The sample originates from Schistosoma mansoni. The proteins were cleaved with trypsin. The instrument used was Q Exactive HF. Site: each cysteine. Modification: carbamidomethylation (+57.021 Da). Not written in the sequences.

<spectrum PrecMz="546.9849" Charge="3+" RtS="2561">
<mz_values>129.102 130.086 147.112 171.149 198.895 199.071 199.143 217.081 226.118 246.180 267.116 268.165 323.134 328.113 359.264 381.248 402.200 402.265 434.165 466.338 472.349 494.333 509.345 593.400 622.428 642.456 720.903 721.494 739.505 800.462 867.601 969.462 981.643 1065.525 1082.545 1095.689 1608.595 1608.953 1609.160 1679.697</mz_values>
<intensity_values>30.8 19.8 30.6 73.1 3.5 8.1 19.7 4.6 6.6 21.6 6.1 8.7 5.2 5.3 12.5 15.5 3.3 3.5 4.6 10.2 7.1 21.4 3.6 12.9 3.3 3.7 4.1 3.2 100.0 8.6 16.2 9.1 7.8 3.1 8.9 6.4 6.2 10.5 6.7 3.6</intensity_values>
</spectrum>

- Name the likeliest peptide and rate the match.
  #1 VVDTENNKPGLLLVK, probability 99%

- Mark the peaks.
  147.112 = y1; 246.180 = y2; 359.264 = y3; 472.349 = y4; 642.456 = y6; 739.505 = y7; 867.601 = y8; 981.643 = y9; 1095.689 = y10; 720.903 = y13^2; 199.143 = b2; 129.102 = y1-H2O; 130.086 = y1-NH3; 171.149 = a2; 199.071 = int. DT-H2O; 217.081 = int. DT; 268.165 = int. PGL; 381.248 = int. PGLL; 494.333 = int. PGLLL; 593.400 = int. PGLLLV

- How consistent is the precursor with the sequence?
  Using the theoretical m/z of 546.9857, one obtains an error of -1.4 ppm.

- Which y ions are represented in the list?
  y1, y2, y3, y4, y6, y7, y8, y9, y10 and y13.

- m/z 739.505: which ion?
  The peak at m/z 739.505 is the ion y7, which here means the last 7 residues (PGLLLVK), charge 1+.

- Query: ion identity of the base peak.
  The ion y7 gives the peak at m/z 739.505; it corresponds to the last 7 residues (PGLLLVK), charge 1+.